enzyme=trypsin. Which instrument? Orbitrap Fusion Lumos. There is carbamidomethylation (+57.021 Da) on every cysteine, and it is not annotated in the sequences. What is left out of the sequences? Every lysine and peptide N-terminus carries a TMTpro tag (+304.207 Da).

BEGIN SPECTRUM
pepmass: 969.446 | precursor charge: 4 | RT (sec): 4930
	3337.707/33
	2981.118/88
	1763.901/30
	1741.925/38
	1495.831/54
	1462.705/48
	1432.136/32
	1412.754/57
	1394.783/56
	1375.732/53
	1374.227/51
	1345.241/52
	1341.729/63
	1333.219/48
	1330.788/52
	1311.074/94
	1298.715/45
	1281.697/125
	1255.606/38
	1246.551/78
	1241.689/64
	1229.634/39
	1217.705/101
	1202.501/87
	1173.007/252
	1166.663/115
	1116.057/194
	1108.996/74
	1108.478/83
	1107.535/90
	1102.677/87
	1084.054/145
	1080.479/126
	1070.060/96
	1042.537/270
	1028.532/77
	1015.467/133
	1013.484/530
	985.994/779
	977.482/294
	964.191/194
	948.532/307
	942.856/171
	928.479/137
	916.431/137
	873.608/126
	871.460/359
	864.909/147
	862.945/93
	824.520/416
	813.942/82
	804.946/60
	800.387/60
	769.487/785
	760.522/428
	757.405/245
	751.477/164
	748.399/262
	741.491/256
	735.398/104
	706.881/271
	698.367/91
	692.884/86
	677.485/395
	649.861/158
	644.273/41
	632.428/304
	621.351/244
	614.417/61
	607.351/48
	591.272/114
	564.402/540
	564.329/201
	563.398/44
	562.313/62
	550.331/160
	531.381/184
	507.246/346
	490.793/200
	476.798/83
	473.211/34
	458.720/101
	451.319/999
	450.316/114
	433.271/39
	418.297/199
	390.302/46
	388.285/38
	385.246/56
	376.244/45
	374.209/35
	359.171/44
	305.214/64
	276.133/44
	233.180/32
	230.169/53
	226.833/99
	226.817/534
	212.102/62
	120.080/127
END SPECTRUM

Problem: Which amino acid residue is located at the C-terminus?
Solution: R, that is, arginine.

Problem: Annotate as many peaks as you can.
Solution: 120.080 [imm F] | 305.214 [intact tag] | 433.271 [b1] | 458.720 [y8^2] | 507.246 [y9^2] | 562.313 [b2] | 591.272 [y5] | 748.399 [b3] | 800.387 [b10^2] | 864.909 [b11^2] | 916.431 [y8] | 1013.484 [y9] | 1015.467 [b13^2] | 1108.478 [b15^2] | 1173.007 [b16^2] | 1246.551 [b17^2] | 1255.606 [y11] | 1462.705 [b9]

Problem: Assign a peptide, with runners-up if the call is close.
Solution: QEWQEENTLHEWDEGEFQLEPPLDTEEGR
P(correct): 99%
Likely also present: IITHPNFNGNTLDNDIM[+15.9949]LIK [z=3] - 451.319 [y1] | 531.381 [b2] | 564.402 [y2] | 632.428 [b3] | 677.485 [y3] | 769.487 [b4] | 824.520 [y4] | 1241.689 [b8] | 1281.697 [y8] | 1298.715 [b9] | 1394.783 [y9] | 1412.754 [b10] | 1495.831 [y10]